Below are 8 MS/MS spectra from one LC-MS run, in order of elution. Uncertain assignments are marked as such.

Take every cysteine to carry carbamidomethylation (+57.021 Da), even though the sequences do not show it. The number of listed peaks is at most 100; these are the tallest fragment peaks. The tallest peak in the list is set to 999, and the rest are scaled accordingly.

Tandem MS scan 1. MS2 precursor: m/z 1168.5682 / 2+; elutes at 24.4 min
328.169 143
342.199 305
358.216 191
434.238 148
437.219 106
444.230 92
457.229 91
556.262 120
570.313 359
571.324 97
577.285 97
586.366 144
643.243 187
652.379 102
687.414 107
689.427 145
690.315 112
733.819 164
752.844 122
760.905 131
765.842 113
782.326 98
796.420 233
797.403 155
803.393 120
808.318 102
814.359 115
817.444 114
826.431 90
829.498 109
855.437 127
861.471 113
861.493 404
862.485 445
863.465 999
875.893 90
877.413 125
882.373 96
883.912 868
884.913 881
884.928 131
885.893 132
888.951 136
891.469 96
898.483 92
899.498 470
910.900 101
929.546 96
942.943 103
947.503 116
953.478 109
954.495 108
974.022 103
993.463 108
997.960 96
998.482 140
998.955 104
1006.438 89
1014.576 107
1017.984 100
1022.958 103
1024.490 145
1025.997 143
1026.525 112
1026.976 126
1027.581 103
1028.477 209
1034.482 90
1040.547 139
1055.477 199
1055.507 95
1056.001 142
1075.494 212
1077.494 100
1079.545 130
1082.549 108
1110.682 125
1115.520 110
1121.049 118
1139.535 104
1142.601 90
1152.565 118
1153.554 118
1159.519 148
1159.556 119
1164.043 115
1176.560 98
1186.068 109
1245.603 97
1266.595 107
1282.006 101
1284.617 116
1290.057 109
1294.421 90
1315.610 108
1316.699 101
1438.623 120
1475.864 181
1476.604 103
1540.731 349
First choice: LLDLDPEPQGDEDPDTPKSVR
Confidence: probable
Ion assignments: 342.199 -> b3, 457.229 -> int LDLD, 570.313 -> b5, 586.366 -> y5, 687.414 -> y6, 796.420 -> b7, 883.912 -> y16++, 899.498 -> y8, 997.960 -> y18++, 1022.958 -> b19-H2O++, 1055.477 -> y19++, 1159.556 -> precursor-H2O++, 1176.560 -> b11-NH3, 1315.610 -> y12, 1540.731 -> y14

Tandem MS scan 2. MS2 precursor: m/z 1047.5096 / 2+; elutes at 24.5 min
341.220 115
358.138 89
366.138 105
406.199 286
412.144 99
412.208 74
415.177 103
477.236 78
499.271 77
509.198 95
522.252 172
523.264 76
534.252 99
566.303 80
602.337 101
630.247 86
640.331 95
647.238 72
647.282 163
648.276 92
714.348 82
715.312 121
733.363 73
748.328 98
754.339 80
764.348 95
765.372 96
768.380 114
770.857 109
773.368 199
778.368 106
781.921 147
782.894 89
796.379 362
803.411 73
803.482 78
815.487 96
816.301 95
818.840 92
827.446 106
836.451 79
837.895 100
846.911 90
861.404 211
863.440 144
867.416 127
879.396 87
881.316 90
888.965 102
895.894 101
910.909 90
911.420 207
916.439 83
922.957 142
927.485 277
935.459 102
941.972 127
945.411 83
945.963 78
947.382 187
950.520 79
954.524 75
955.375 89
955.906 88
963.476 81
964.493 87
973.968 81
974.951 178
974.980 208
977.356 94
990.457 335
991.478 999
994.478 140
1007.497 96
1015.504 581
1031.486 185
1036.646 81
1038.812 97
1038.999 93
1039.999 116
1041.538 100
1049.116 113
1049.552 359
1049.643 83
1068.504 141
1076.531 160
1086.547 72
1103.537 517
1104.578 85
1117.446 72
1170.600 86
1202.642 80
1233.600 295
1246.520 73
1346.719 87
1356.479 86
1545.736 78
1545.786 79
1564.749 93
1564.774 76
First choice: FGAQQDTIEIPEKDLM[Oxidation]DK
Confidence: probable
Ion assignments: 522.252 -> y4, 630.247 -> b6-NH3, 647.282 -> b6, 748.328 -> b7, 765.372 -> y6, 773.368 -> y13-NH3++, 778.368 -> b14-NH3++, 861.404 -> b8, 941.972 -> y17-CH4SO++, 973.968 -> y17++, 990.457 -> b9, 991.478 -> y8, 1015.504 -> precursor-CH4SO++, 1038.999 -> precursor-NH3++, 1086.547 -> y9-H2O, 1103.537 -> b10, 1104.578 -> y9, 1233.600 -> y10, 1545.736 -> y13-NH3

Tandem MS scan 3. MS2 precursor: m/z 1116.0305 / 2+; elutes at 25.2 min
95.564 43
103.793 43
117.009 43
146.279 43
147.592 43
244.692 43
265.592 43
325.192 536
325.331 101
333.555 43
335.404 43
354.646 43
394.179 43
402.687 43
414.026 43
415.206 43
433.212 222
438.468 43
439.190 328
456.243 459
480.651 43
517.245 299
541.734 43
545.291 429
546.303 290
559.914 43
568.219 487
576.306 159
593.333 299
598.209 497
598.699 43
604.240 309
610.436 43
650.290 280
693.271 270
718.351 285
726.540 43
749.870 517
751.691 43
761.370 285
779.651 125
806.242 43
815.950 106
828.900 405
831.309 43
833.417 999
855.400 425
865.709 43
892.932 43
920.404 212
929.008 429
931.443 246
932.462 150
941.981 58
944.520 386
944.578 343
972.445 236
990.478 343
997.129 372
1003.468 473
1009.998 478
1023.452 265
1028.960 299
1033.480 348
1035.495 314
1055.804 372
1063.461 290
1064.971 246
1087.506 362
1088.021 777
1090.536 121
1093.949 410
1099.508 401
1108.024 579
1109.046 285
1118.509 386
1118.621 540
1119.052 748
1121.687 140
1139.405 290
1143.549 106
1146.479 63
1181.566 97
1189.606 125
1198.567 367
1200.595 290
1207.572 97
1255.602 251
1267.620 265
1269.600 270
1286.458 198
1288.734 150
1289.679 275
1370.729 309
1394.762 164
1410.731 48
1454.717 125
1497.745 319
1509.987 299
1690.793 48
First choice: IEGYDDQVLITEHGDLGNSR
Confidence: probable
Ion assignments: 415.206 -> y4-H2O, 433.212 -> y4, 546.303 -> y5, 693.271 -> b6, 718.351 -> y7, 855.400 -> y8, 920.404 -> b8, 1028.960 -> b19++, 1033.480 -> b9, 1181.566 -> y11-NH3, 1198.567 -> y11, 1410.731 -> y13

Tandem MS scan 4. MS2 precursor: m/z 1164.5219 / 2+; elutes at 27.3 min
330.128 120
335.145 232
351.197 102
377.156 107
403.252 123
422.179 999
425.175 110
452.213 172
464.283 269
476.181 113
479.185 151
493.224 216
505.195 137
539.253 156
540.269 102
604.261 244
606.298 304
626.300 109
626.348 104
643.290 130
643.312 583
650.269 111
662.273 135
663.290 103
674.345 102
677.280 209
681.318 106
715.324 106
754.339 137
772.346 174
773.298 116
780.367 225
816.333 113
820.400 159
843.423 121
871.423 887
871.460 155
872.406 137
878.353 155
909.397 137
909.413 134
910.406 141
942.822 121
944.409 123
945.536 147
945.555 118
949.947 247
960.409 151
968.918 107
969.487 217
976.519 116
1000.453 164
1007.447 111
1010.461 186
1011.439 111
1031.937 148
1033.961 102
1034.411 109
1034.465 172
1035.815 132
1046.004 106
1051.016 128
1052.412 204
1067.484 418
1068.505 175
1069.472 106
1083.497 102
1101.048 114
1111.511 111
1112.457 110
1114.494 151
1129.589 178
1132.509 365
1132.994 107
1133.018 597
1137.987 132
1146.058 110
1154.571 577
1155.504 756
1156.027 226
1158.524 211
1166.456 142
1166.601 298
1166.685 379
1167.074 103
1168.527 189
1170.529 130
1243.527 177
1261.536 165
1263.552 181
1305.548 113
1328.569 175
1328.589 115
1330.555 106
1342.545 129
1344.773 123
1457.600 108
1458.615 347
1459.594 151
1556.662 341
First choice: GPIM[Oxidation]LDEVECTGTESSLASCR
Confidence: probable
Ion assignments: 335.145 -> y2, 422.179 -> y3, 493.224 -> y4, 505.195 -> int M[Oxidation]LDE, 606.298 -> y5, 643.312 -> b6, 754.339 -> b7-H2O, 772.346 -> b7, 780.367 -> y7, 843.423 -> a8, 871.423 -> b8, 909.413 -> y8, 1000.453 -> b9, 1010.461 -> y9, 1067.484 -> y10, 1132.509 -> precursor-CH4SO++, 1133.018 -> precursor-CH4SO++ isotope, 1155.504 -> precursor-H2O++, 1168.527 -> y11, 1243.527 -> b11-H2O, 1261.536 -> b11, 1328.569 -> y12, 1457.600 -> y13, 1556.662 -> y14

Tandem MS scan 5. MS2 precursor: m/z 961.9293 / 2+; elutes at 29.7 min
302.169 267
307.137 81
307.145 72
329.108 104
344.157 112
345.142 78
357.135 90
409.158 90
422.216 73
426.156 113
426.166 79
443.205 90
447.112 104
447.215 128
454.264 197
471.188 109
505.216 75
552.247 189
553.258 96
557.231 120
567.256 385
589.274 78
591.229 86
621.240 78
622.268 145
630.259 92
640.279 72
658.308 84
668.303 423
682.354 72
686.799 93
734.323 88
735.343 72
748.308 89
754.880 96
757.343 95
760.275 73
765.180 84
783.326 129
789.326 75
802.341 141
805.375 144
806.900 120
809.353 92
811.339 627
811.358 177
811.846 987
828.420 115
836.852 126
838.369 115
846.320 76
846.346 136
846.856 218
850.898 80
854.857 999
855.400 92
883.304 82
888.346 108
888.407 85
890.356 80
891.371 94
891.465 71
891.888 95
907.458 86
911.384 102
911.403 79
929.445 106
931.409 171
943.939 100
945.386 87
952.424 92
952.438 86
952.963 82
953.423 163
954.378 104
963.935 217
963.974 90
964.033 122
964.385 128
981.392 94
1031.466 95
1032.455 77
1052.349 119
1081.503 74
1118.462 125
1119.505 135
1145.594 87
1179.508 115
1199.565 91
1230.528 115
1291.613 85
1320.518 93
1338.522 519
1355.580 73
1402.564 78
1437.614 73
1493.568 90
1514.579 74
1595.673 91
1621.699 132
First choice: TLSPGDSFSTFDTPYCK
Confidence: confident
Ion assignments: 302.169 -> b3, 307.145 -> y2, 553.258 -> b6-H2O, 567.256 -> y4, 658.308 -> b7, 668.303 -> y5, 734.323 -> y12++, 783.326 -> y6, 802.341 -> y14-H2O++, 805.375 -> b8, 811.339 -> y14++, 811.846 -> y14++ isotope, 846.346 -> y15-NH3++, 854.857 -> y15++, 911.403 -> y16++, 953.423 -> precursor-NH3++, 1031.466 -> y8, 1118.462 -> y9, 1621.699 -> y14

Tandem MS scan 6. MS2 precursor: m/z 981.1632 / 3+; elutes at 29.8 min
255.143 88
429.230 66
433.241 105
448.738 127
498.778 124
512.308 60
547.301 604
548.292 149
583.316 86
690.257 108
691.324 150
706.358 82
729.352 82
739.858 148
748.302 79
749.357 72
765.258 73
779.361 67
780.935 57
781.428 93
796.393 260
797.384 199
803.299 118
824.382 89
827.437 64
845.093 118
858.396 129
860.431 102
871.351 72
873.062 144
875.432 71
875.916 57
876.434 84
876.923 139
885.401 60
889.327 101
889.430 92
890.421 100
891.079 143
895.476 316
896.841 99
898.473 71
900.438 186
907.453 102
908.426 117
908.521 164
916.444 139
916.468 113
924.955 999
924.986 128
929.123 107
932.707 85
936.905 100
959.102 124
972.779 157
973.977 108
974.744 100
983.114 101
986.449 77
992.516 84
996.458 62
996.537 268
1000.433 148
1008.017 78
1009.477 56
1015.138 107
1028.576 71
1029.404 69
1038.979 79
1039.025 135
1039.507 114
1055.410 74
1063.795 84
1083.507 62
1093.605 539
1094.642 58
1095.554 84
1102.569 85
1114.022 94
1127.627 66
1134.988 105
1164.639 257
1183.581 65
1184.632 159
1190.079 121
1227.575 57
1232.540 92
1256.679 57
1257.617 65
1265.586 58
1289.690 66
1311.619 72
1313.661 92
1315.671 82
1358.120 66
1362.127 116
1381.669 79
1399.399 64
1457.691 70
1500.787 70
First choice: KKDFCNDLSTTAPLWAPPPVTAPGTTR
Confidence: possible
Ion assignments: 498.778 -> y10++, 547.301 -> y11++, 691.324 -> b12++, 739.858 -> b13++, 780.935 -> y15++, 796.393 -> b14++, 889.430 -> b15++, 916.444 -> b16-NH3++, 924.955 -> b16++, 996.537 -> y10, 1093.605 -> y11, 1164.639 -> y12, 1381.669 -> b12

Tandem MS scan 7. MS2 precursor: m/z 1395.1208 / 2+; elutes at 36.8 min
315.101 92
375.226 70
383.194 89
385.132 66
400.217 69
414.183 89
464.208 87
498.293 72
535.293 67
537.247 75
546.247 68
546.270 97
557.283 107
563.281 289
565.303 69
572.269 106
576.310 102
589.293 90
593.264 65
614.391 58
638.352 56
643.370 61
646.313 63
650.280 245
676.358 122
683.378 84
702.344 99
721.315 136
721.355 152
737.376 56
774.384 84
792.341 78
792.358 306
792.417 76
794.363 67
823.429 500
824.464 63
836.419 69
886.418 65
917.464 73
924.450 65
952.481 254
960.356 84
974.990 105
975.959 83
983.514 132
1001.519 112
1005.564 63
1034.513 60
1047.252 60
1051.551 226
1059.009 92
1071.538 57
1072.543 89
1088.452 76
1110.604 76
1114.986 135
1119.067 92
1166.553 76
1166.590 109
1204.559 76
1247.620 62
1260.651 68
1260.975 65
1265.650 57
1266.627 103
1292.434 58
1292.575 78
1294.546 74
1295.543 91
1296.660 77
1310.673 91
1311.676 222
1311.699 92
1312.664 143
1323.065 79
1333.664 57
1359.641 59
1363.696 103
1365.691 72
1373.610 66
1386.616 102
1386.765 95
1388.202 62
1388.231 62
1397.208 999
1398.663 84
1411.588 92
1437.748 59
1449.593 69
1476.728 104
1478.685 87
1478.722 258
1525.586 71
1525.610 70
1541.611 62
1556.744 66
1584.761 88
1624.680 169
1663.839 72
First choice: YSNVVFLEVDVDDCQDVAADCEVK
Confidence: confident
Ion assignments: 375.226 -> y3, 464.208 -> b4, 535.293 -> a5, 546.247 -> b5-NH3, 563.281 -> b5, 650.280 -> y5, 721.315 -> y6, 792.358 -> y7, 823.429 -> b7, 952.481 -> b8, 1034.513 -> b9-NH3, 1051.551 -> b9, 1166.590 -> b10, 1204.559 -> y21-NH3++, 1247.620 -> b11-H2O, 1265.650 -> b11, 1294.546 -> y11, 1295.543 -> y11 isotope, 1386.616 -> precursor-NH3++, 1478.685 -> b13-NH3

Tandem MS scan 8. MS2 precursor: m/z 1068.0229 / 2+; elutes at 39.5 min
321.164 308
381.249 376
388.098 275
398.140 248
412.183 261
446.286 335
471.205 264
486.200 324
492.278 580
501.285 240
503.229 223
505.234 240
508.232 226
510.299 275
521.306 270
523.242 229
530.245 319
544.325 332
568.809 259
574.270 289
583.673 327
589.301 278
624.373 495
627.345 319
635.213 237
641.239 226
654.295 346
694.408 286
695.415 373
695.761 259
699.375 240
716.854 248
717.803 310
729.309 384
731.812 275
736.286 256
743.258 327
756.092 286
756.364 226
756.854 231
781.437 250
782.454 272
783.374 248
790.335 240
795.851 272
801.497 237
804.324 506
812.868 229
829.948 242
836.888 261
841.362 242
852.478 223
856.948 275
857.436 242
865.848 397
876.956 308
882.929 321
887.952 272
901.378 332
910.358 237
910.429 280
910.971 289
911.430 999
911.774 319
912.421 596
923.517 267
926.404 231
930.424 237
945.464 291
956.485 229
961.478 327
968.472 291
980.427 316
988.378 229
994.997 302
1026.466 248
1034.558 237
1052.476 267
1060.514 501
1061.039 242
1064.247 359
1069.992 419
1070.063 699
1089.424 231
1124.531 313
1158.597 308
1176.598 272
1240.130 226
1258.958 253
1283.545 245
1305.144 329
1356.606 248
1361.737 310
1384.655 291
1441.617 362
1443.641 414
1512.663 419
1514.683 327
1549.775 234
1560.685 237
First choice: EALPVLASACPGWICYAEK
Confidence: probable
Ion assignments: 492.278 -> b5-H2O, 510.299 -> b5, 694.408 -> b7, 781.437 -> b8, 783.374 -> y6, 852.478 -> b9, 911.430 -> y16++, 994.997 -> y18-NH3++, 1026.466 -> y8, 1283.545 -> y10, 1441.617 -> y12, 1512.663 -> y13

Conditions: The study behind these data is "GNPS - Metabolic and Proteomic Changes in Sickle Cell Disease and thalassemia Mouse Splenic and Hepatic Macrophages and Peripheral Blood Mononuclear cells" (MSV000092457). The biological source of the sample is Mus musculus. The study asks how macrophage metabolism and proteome are reprogrammed in two mouse models of beta-globin disorders: Berkeley sickle cell mice (Berk-ss) and beta-thalassemia mice (Hbbth3/+). Both are compared with background C57BL6/J mice. Spleen macrophages, liver macrophages and peripheral blood mononuclear cells were profiled by metabolomics and proteomics. The sample: material: spleen macrophages; health: beta-thalassemia; genotype: Hbbth3/+ (heterozygous beta1/beta2 globin deletion). Digestion of the proteins employed trypsin. Data acquired on timsTOF Pro 2.